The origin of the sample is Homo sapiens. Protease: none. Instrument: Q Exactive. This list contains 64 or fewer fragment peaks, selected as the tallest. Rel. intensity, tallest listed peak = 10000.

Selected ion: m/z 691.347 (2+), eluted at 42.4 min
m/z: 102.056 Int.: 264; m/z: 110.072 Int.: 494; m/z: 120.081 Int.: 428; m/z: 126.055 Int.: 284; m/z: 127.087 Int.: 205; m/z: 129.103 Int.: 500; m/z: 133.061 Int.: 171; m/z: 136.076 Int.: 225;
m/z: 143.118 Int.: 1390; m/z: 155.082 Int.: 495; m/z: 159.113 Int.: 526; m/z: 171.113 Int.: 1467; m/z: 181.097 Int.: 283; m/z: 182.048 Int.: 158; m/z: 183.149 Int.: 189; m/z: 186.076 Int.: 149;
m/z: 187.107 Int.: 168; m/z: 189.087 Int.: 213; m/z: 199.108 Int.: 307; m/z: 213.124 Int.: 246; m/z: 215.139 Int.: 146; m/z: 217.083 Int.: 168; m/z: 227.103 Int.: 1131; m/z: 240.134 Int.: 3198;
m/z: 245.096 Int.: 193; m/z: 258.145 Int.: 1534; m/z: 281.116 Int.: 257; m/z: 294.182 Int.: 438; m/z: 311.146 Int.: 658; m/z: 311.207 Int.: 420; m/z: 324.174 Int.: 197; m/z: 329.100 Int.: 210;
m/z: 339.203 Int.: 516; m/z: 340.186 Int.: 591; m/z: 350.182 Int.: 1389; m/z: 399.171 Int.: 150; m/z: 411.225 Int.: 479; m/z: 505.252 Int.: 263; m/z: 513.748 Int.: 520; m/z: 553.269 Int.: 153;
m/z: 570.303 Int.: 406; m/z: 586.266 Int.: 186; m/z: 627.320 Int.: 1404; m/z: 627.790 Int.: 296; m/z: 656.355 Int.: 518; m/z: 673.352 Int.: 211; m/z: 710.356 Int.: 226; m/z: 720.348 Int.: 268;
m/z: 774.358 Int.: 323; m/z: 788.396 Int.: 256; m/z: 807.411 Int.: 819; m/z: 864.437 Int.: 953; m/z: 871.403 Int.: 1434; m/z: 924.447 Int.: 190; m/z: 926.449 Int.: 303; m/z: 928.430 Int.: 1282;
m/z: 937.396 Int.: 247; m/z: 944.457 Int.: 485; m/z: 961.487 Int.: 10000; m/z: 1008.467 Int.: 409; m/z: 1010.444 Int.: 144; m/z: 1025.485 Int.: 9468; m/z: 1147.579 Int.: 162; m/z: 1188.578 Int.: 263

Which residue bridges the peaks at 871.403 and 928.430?
gap=57.027; residue=glycine (G); residue mass=57.021

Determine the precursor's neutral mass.
1380.679 Da; that is (m/z − 1.00728) times 2.

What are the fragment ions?
y6 = 570.30, y7 = 627.32, y8 = 774.36, y9 = 871.40, y10 = 928.43, y11 = 1025.49, b2 = 171.11, b3 = 258.15, y6-NH3 = 553.27, y8-CH4SO = 710.36, y9-CH4SO = 807.41, y10-CH4SO = 864.44, y11-CH4SO = 961.49, y11-NH3 = 1008.47, b3-H2O = 240.13, b4-H2O = 339.20, a2 = 143.12, PG-CO internal = 127.09, PG internal = 155.08, SV-CO internal = 159.11, SV internal = 187.11, PM[Oxidation] internal = 245.10, PGPM[Oxidation] internal = 399.17

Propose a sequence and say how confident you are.
1. GISVPGPM[Oxidation]GPSGPRG, probability 0.99

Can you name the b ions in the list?
b2 and b3.

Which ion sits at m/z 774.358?
At m/z 774.358: y8, corresponding to the last 8 residues (MGPSGPRG), charge 1+.

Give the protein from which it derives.
Collagen alpha-1(I) chain (COL1A1, P02452), residues 174 to 188.